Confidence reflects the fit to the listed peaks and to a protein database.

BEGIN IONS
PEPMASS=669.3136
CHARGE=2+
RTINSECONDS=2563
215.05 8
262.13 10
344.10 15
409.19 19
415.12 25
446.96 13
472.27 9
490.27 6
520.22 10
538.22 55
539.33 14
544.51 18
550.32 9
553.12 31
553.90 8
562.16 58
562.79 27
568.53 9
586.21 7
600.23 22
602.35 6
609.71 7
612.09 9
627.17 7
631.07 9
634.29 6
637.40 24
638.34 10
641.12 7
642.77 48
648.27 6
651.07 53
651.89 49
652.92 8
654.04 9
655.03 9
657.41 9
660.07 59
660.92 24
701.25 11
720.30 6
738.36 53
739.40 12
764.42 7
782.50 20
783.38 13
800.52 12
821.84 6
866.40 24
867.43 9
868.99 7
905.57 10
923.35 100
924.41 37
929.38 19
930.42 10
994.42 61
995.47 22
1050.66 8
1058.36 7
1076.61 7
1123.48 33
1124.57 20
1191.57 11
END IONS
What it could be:
- DVEAGQTVEFDK	0.99
Precursor error: -1.5 ppm
Share of listed intensity explained: 62%
Bond coverage: 10 of 11
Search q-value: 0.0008
Order not fixed by the main ion series: D1-V2
Ion assignments:
m/z 215.05: b2
m/z 262.13: y2
m/z 344.10: b3
m/z 409.19: y3
m/z 415.12: b4
m/z 472.27: b5
m/z 520.22: y4-H2O
m/z 538.22: y4
m/z 539.33: y4 isotope
m/z 562.16: y10 2+
m/z 600.23: b6
m/z 637.40: y5
m/z 638.34: y5 isotope
m/z 660.07: precursor-H2O 2+
m/z 701.25: b7
m/z 720.30: y6-H2O
m/z 738.36: y6
m/z 739.40: y6 isotope
m/z 866.40: y7
m/z 867.43: y7 isotope
m/z 923.35: y8
m/z 924.41: y8 isotope
m/z 929.38: b9
m/z 930.42: b9 isotope
m/z 994.42: y9
m/z 995.47: y9 isotope
m/z 1058.36: b10-H2O
m/z 1076.61: b10
m/z 1123.48: y10
m/z 1124.57: y10 isotope
m/z 1191.57: b11

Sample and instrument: Proteolysis: trypsin. Instrument: LTQ Orbitrap Velos; fragmentation: CID. Fragment tolerance: 0.5 m/z.